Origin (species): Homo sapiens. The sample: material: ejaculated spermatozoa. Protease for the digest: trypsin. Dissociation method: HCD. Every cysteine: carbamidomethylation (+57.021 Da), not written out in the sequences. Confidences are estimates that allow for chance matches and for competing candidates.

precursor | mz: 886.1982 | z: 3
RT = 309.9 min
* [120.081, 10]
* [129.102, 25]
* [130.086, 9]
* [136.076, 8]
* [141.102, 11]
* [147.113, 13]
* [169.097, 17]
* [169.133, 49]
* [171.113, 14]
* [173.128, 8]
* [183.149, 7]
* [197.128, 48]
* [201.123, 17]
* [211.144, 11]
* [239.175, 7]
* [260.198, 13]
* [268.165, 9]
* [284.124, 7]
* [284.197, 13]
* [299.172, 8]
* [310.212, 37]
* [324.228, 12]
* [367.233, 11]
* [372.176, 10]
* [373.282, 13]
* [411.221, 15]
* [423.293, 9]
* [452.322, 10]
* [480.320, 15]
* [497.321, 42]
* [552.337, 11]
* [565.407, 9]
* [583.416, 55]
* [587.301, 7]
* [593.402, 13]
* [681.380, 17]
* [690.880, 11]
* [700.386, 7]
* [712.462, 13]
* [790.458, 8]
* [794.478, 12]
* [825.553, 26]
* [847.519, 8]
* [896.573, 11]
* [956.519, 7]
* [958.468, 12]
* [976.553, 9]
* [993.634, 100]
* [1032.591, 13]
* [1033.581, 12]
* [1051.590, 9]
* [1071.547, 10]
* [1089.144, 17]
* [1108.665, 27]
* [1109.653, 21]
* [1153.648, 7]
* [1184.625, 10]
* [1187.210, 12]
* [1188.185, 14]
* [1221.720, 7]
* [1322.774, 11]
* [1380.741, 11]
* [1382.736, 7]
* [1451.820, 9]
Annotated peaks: 147.113 y_1 | 260.198 y_2 | 373.282 y_3 | 583.416 y_5 | 712.462 y_6 | 825.553 y_7 | 896.573 y_8 | 993.634 y_9 | 497.321 y_9²⁺ | 1108.665 y_10 | 1322.774 y_12 | 1451.820 y_13 | 790.458 y_14²⁺ | 1032.591 y_18²⁺ | 1089.144 y_19²⁺ | 1187.210 y_21²⁺ | 171.113 b_2 | 284.197 b_3 | 480.320 b_5 | 593.402 b_6 | 129.102 y_1-H2O | 130.086 y_1-NH3 | 452.322 a_5 | 565.407 a_6 | 141.102 internal PA-CO | 169.097 internal PA | 169.133 internal PV-CO | 183.149 internal LP-CO | 197.128 internal PV | 211.144 internal LP | 268.165 internal GLP | 284.124 internal DPA | 310.212 internal LPV | 324.228 internal PIL | 367.233 internal GLPV | 372.176 internal LEE | 411.221 internal PALE | 423.293 internal LPVL | 552.337 internal PVLLE | 681.380 internal PVLLEE
Ranked matches:
1) LGLPVLLEELKETLDPALEPILLK | 0.99
Elemental formula: C125H214N26O36
Calculated monoisotopic mass: 2655.5714 Da
Species: Homo sapiens
Precursor neutral mass: 2655.573 Da
Order not shown by the fragments: L1-G2, P4-V5, L7-L10, T13-L14, P20-I21